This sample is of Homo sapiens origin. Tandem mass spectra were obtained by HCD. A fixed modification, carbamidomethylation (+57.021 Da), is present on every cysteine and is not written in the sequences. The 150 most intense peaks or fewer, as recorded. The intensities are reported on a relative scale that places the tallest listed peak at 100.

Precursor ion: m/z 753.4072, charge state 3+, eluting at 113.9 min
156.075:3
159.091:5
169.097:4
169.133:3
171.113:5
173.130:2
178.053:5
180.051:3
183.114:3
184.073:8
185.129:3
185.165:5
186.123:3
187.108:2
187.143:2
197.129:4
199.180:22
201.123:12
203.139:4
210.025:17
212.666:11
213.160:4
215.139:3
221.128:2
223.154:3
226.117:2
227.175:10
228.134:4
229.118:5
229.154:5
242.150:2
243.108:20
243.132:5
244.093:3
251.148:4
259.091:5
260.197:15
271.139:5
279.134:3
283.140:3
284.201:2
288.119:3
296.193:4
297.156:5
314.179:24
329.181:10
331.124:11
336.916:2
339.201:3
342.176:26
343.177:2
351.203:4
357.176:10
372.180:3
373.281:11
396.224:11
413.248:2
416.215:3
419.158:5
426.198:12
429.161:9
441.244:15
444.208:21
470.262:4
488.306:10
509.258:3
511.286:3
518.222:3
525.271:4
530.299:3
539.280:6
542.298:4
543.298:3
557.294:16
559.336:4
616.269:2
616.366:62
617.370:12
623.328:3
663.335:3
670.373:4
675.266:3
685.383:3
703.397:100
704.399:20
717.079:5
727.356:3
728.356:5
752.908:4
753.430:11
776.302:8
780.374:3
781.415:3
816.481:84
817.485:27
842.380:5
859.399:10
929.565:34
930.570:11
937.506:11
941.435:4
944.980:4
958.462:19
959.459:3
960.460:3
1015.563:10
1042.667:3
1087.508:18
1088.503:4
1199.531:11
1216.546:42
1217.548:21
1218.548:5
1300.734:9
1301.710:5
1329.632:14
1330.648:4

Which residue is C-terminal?
Lysine [K].

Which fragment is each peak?
173.13 [internal-VT-CO], 183.11 [internal-VT-H2O], 187.14 [y3^2+], 199.18 [internal-LI-CO], 201.12 [internal-VT], 215.14 [internal-EL-CO], 227.18 [internal-LI], 229.12 [internal-VE], 243.11 [b3], 243.13 [internal-EL], 244.09 [internal-GAD], 259.09 [internal-EE], 260.20 [y2], 271.14 [internal-GNV], 288.12 [internal-TGE], 314.18 [a4], 329.18 [internal-LSGA], 331.12 [internal-SGAD], 342.18 [b4], 343.18 [b4 M+1], 357.18 [internal-GADI], 373.28 [y3], 413.25 [a5], 419.16 [internal-TGEM], 441.24 [b5], 488.31 [y4], 525.27 [b6-NH3], 616.37 [y6], 617.37 [y6 M+1], 685.38 [y7-H2O], 703.40 [y7], 704.40 [y7 M+1], 728.36 [b8], 816.48 [y8], 817.49 [y8 M+1], 859.40 [b9], 929.57 [y9], 930.57 [y9 M+1], 941.44 [b10-NH3], 958.46 [b10], 959.46 [b10 M+1], 960.46 [b10 M+2], 1087.51 [b11], 1088.50 [b11 M+1], 1199.53 [b12-NH3], 1216.55 [b12], 1217.55 [b12 M+1], 1218.55 [b12 M+2], 1300.73 [y12], 1329.63 [b13]

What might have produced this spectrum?
AGNVVTGEMVEELILSGADIIK
Assignment confidence: 0.90